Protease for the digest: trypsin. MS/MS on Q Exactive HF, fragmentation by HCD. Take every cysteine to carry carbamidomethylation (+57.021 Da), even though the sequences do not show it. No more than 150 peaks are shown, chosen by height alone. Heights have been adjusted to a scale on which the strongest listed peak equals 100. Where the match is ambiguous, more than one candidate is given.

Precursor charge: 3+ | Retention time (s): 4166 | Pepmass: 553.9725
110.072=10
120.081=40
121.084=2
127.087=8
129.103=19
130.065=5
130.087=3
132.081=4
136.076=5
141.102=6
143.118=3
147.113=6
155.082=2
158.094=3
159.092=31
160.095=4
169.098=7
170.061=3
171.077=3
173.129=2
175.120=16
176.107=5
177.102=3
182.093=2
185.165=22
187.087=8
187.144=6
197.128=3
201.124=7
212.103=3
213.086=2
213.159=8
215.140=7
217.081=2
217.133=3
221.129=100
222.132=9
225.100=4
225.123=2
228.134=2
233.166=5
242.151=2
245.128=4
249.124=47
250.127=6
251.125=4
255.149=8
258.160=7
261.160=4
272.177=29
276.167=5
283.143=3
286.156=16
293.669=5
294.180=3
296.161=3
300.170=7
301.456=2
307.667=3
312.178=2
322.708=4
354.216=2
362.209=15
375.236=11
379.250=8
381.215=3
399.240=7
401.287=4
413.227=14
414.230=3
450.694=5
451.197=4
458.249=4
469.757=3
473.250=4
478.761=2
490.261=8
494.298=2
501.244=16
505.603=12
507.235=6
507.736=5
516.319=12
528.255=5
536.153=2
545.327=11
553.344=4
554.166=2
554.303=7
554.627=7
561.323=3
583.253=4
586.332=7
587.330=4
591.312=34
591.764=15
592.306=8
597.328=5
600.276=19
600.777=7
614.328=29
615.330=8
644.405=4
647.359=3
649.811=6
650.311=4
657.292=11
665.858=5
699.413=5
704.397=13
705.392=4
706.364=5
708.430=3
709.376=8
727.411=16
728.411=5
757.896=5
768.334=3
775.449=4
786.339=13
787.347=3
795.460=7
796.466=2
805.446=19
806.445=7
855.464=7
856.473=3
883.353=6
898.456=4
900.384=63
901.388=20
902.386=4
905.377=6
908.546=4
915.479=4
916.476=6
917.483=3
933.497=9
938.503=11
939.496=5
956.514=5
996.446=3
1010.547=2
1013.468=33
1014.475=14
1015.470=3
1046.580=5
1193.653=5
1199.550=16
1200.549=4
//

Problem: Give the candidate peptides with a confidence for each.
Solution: SREQILQTLTDLSR - 0.99

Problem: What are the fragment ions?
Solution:
- 175.120: y1+
- 375.236: y3+
- 490.261: y4+
- 591.312: y5+
- 296.161: y5++
- 704.397: y6+
- 805.446: y7+
- 933.497: y8+
- 1046.580: y9+
- 501.244: b4+
- 251.125: b4++
- 614.328: b5+
- 307.667: b5++
- 727.411: b6+
- 855.464: b7+
- 956.514: b8+
- 478.761: b8++
- 158.094: y1-NH3+
- 245.128: y2-NH3+
- 916.476: y8-NH3+
- 458.249: y8-H2O++
- 938.503: b8-H2O+
- 469.757: b8-H2O++
- 473.250: a4+
- 586.332: a5+
- 699.413: a6+
- 587.330: a5+ M+1
- 615.330: b5+ M+1
- 728.411: b6+ M+1
- 806.445: y7+ M+1
- 856.473: b7+ M+1
- 917.483: y8-NH3+ M+1

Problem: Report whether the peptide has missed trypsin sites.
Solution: 1 skipped, after R2.

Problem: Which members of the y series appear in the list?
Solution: y1, y3, y4, y5, y6, y7, y8 and y9.